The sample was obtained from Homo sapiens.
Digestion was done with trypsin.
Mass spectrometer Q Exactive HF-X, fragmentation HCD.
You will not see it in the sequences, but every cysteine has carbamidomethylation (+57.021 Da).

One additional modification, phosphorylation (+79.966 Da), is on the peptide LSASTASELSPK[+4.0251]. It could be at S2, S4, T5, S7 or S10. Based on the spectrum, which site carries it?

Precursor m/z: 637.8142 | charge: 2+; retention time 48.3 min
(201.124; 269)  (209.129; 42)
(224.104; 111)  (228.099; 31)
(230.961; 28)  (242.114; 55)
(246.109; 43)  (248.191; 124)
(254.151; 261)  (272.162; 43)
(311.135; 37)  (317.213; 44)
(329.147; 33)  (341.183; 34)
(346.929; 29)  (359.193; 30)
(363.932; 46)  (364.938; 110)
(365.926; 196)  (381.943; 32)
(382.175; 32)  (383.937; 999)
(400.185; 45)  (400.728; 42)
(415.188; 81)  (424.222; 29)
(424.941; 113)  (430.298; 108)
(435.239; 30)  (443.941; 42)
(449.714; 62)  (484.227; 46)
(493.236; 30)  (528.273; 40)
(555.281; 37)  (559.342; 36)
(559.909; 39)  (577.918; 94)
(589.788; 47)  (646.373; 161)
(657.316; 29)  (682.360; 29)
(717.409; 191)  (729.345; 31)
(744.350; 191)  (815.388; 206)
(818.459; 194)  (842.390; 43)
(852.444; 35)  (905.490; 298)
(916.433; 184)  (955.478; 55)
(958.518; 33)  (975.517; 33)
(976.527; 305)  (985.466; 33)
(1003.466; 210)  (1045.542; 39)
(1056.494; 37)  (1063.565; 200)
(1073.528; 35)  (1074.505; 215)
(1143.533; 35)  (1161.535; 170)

The site is S10, and the peptide is written LSASTASELS[+79.9663]PK[+4.0251]. Take y3 at 415.188, y4 at 528.273 and y5 at 657.316: this evidence fits S10 and not S7. Judged by y3 at 415.188, y6 at 744.350 and y7 at 815.388, the fit is to S10 and not to T5. Localization to S10 is in line with y6 at 744.350, y7 at 815.388 and y8 at 916.433; localization to S4 is not.

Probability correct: 0.99
Interpreted peaks: {"y10-H3PO4": 976.527, "y9-H3PO4": 905.490, "b2": 201.124, "b3-H2O": 254.151, "y10": 1074.505, "y9": 1003.466, "y7": 815.388, "y11-H3PO4": 1063.565, "y8-H3PO4": 818.459, "y7-H3PO4": 717.409, "y6": 744.350, "y8": 916.433, "y11": 1161.535, "y6-H3PO4": 646.373, "y2": 248.191, "y4-H3PO4": 430.298, "y3": 415.188, "y8-H2O^2": 449.714, "y3-H3PO4": 317.213, "internal-SAS": 246.109, "b3": 272.162, "y4": 528.273, "y10-H2O": 1056.494, "y5-H3PO4": 559.342, "y11-H2O": 1143.533, "b4-H2O": 341.183, "b8-H2O": 729.345, "internal-SAS-H2O": 228.099, "y9-H2O^2": 493.236, "b4": 359.193, "y5": 657.316}